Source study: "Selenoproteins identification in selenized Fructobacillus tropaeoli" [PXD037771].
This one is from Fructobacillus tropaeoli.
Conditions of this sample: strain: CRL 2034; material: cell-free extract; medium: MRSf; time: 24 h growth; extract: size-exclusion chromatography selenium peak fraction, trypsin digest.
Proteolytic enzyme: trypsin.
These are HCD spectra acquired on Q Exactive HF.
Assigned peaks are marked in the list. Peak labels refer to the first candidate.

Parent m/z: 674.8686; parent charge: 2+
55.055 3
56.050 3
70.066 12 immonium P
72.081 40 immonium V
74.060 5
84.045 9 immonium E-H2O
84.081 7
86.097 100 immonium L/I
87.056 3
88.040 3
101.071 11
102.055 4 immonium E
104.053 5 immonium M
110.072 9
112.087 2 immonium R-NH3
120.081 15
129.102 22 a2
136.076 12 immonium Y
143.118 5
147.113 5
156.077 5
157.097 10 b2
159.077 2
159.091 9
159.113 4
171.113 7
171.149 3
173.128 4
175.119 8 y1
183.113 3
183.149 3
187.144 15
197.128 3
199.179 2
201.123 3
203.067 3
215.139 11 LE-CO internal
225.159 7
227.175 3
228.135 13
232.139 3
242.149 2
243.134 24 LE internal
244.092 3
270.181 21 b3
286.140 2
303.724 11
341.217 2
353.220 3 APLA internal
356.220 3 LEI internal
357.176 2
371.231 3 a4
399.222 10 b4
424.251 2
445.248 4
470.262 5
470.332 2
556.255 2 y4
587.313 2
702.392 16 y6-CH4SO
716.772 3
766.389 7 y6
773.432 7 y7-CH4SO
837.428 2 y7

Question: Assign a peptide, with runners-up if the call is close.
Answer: GVLEIAPLAYM(+15.99)R
ID confidence: confident, 99%

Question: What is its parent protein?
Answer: PhoH-like protein (R53137_KAKDMLNK_00663, A0ABN9YQ55), residues 213 to 224; it is shared, with other genes numbering 1.

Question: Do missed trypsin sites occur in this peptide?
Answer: Zero missed sites.